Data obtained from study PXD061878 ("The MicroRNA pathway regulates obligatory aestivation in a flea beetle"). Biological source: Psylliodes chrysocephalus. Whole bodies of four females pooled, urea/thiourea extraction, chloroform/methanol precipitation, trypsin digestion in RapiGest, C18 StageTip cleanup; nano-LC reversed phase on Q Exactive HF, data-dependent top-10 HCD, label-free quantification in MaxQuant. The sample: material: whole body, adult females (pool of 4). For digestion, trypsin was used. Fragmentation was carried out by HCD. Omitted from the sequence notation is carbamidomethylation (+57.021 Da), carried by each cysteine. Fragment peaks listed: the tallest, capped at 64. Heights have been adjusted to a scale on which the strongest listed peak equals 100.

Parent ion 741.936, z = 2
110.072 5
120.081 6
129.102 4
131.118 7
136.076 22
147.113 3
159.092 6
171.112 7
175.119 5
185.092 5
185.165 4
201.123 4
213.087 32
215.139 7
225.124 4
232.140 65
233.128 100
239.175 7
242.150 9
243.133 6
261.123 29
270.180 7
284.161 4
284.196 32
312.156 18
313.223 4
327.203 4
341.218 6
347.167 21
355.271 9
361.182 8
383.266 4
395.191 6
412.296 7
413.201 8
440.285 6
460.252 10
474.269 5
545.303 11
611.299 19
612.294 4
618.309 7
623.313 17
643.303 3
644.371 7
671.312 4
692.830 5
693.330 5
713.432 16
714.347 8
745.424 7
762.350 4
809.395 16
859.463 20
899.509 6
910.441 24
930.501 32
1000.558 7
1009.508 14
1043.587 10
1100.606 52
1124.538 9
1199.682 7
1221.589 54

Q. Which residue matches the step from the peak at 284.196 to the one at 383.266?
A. The difference is 99.070, which corresponds to valine (V), residue mass 99.068.

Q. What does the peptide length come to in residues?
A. Its length is 15 residues.

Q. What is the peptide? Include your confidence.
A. LGLVGLANTVAIEGR - secure

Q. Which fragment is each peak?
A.
* 175.119 = y1 +R
* 232.140 = y2 +G
* 361.182 = y3 +E
* 474.269 = y4 +I
* 545.303 = y5 +A
* 644.371 = y6 +V
* 745.424 = y7 +T
* 859.463 = y8 +N
* 930.501 = y9 +A
* 1043.587 = y10 +L
* 1100.606 = y11 +G
* 1199.682 = y12 +V
* 171.112 = b2 +LG
* 284.196 = b3 +L
* 383.266 = b4 +V
* 440.285 = b5 +G
* 355.271 = a4
* 242.150 = int(GLA)
* 270.180 = int(GLV)
* 327.203 = int(GLVG)
* 341.218 = int(VGLA)

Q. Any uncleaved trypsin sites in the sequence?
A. No.

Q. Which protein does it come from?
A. Peroxisomal multifunctional enzyme type 2 (PSYICH_LOCUS8535, A0A9P0GF57), residues 168 to 182.